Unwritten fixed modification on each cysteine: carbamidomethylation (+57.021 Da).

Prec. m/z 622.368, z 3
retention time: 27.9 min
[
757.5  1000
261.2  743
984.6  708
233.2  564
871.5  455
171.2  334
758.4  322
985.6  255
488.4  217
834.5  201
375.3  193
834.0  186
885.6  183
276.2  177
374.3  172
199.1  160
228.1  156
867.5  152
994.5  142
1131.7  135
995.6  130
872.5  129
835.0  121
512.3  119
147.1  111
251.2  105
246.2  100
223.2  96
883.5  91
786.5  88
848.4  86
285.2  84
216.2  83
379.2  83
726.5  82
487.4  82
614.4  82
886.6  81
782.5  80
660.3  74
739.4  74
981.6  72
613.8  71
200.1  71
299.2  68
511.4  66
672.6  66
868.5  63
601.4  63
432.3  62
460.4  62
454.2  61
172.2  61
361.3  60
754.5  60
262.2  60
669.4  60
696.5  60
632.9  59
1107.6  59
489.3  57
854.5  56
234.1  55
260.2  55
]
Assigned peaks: 276.2 [y2], 375.3 [y3], 488.4 [y4], 601.4 [y5], 672.6 [y6], 786.5 [y7], 885.6 [y8], 726.5 [y14 2+], 834.0 [y16 2+], 883.5 [y17 2+], 199.1 [b2], 511.4 [b5], 696.5 [b7], 867.5 [b9], 632.9 [b13 2+], 981.6 [y9-NH3], 171.2 [a2], 489.3 [y4 13C], 868.5 [b9 13C], 886.6 [y8 13C]
Interpretation: VVSKPGQNGIVNAILVKE
Est. probability: 99%
Mods: none; Formula: C83H145N23O25; Calculated mass: 1864.0782 Da; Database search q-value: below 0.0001; Protein match: Small ribosomal subunit protein eS8 (rps8e, A9A203); Location: 110-127; Stretches of unproven order: S3-K4, G6-Q7, N8-G9, K17-E18

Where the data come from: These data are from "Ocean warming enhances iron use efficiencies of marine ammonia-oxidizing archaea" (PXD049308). The sample material stems from Nitrosopumilus maritimus SCM1. Experimental condition: strain: SCM1; material: whole cells; medium: trace metal clean medium with 1 mM ammonia. The digest was prepared with trypsin. The experiment used Orbitrap Fusion as its mass spectrometer. Low-resolution MS/MS; allow 0.5 m/z on fragment masses.